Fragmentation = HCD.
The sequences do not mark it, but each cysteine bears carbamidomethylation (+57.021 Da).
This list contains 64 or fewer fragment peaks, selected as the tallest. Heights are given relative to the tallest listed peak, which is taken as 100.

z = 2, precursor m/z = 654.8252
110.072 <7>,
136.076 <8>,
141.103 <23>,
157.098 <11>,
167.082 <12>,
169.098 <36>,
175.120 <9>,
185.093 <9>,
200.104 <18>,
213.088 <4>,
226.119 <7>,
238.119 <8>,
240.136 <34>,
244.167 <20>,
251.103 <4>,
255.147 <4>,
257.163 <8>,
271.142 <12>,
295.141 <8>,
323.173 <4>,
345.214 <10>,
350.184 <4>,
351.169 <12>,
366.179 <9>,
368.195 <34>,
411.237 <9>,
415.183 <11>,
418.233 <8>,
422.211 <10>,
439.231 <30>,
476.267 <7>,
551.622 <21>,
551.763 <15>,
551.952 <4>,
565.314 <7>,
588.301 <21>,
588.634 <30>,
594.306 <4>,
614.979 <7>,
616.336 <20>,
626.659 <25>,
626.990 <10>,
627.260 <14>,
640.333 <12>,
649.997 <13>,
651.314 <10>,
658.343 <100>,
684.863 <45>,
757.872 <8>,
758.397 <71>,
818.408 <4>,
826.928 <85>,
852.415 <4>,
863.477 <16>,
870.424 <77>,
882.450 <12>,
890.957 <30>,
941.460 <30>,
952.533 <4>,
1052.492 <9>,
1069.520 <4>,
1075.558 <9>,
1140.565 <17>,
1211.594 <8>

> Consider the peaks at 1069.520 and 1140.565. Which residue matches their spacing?
The step is 71.045; alanine (A) has residue mass 71.037 and matches it.

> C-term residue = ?
The residue is lysine (K).

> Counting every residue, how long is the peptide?
It has 13 residues.

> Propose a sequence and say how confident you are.
* PAAQAPDPSETPK, 0.99

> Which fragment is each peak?
a2: 141.103
internal PS-CO: 157.098
internal PS-H2O: 167.082
b2: 169.098
internal PS: 185.093
internal AQ: 200.104
internal PD: 213.088
b3: 240.136
y2: 244.167
internal AAQ: 271.142
y3: 345.214
b4-H2O: 350.184
b4-NH3: 351.169
b4: 368.195
a5: 411.237
internal PSET: 415.183
b5: 439.231
internal PDPSET: 627.260
y6-H2O: 640.333
b7: 651.314
y6: 658.343
y8-H2O: 852.415
y8: 870.424
y9: 941.460
y10-NH3: 1052.492
y10: 1069.520
y11: 1140.565
y12: 1211.594